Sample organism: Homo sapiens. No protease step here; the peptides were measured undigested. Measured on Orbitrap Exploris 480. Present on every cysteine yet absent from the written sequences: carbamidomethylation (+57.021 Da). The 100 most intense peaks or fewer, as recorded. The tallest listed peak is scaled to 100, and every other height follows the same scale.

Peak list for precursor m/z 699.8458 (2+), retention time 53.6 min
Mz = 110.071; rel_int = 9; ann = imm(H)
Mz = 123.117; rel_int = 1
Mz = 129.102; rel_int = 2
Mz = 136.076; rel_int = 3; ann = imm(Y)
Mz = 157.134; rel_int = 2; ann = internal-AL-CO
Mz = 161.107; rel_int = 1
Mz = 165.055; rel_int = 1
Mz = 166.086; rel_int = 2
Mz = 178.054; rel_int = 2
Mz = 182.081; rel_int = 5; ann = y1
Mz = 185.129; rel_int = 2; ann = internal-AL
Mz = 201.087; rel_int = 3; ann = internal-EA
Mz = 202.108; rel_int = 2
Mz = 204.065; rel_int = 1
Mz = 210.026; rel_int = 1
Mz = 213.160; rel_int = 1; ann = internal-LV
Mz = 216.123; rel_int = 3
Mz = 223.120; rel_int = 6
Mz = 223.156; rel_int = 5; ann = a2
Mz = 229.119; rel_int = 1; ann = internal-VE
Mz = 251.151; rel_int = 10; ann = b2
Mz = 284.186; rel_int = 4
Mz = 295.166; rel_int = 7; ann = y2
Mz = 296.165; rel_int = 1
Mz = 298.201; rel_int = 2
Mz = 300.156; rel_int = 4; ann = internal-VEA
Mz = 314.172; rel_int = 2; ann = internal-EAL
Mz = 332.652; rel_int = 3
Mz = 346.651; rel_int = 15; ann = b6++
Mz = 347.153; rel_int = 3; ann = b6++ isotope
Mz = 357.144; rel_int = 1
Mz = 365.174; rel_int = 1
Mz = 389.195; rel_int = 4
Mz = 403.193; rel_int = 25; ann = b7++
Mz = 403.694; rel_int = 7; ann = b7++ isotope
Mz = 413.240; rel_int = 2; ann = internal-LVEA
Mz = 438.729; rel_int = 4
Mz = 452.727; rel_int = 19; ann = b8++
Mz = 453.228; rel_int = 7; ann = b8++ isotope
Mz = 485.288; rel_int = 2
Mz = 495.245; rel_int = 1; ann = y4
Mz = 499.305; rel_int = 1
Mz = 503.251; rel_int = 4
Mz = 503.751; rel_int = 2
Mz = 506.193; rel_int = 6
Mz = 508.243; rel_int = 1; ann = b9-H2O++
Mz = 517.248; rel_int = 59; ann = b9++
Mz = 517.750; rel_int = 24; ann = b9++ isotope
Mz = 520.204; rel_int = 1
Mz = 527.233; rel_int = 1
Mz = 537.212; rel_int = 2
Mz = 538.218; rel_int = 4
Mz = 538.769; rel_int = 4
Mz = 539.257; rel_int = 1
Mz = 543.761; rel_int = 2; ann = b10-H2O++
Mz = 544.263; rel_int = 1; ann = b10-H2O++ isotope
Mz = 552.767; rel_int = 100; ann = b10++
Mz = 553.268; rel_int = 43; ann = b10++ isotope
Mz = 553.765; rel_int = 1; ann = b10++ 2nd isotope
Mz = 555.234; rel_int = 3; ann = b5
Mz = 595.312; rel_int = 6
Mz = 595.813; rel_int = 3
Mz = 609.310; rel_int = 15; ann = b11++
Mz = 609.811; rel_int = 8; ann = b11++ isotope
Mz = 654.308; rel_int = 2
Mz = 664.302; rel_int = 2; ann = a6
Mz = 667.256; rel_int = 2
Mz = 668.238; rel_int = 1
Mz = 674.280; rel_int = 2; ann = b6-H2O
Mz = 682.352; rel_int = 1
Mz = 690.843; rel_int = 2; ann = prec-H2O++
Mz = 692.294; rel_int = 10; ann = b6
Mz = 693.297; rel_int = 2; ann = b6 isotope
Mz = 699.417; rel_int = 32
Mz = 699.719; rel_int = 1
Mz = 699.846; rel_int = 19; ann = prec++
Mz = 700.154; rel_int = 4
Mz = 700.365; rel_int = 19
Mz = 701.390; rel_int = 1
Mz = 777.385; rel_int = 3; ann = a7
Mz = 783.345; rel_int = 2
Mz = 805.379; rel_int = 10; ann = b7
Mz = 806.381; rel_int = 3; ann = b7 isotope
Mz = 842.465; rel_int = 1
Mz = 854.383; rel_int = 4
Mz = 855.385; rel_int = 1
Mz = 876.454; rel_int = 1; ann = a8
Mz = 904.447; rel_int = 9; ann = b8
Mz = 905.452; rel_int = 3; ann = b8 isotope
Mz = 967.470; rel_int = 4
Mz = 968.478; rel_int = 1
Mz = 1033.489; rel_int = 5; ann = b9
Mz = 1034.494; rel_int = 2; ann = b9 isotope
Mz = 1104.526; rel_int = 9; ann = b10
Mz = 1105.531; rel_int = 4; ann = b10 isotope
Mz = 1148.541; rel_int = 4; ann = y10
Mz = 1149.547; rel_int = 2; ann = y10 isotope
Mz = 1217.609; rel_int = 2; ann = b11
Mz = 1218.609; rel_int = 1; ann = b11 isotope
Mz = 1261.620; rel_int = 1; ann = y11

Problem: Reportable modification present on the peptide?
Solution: None to report.

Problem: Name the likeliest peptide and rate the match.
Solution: HLCGSHLVEALY (99%)

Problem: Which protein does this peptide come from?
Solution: Insulin, isoform 2 (INS-IGF2, F8WCM5), residues 29 to 40 (shared; other genes: 1).

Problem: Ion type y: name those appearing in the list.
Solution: y1, y2, y4, y10 and y11.

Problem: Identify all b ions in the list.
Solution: b2, b5, b6, b7, b8, b9, b10 and b11.